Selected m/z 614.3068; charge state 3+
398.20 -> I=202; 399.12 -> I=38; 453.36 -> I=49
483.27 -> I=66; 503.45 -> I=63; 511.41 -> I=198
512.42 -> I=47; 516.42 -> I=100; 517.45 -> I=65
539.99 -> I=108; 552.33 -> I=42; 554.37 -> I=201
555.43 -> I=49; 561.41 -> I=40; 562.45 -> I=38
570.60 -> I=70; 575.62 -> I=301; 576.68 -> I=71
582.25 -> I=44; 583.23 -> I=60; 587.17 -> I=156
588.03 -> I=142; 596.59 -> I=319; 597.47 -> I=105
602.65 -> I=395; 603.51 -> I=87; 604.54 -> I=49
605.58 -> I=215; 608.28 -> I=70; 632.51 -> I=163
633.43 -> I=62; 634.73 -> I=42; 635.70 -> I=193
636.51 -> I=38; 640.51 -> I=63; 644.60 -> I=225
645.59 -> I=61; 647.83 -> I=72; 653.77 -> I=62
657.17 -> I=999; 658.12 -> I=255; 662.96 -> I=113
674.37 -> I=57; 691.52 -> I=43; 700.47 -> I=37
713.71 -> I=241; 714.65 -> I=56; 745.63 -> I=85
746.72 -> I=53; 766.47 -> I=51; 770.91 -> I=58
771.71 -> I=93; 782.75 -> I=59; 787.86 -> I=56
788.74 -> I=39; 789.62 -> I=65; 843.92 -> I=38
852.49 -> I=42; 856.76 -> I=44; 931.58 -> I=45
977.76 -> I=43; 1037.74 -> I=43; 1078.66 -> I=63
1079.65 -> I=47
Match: EGNDLYKEM[+15.9949]IESGVIK
Match confidence: 0.99
Lower-ranked matches: none
Elemental formula: C79H129N19O29S
Theoretical neutral mass: 1839.8924 Da
Error: +3.3 ppm
Intensity explained: 43%
Backbone bonds with an ion: 7 of 15
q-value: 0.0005
Annotated peaks: 398.20 b4-H2O or y4-H2O | 503.45 y5 | 511.41 y9++ | 539.99 b9-H2O++ | 575.62 y10++ | 596.59 b10-H2O++ | 605.58 b10++ | 632.51 y6 | 633.43 y6 iso1 | 657.17 y11++ | 713.71 y12++ or b12++ | 745.63 y7 | 746.72 y7 iso1 | 770.91 y13++

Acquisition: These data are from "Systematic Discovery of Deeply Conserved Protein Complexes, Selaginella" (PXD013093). This sample is of Selaginella moellendorffii origin. Sample conditions: run type: fraction series; material: green tissue; extract: native protein extract, size exclusion chromatography; fraction: SEC fraction 12. Digestion enzyme: trypsin. Note that the instrument was Orbitrap Fusion Lumos. MS2 resolution: low (0.5 m/z tolerance).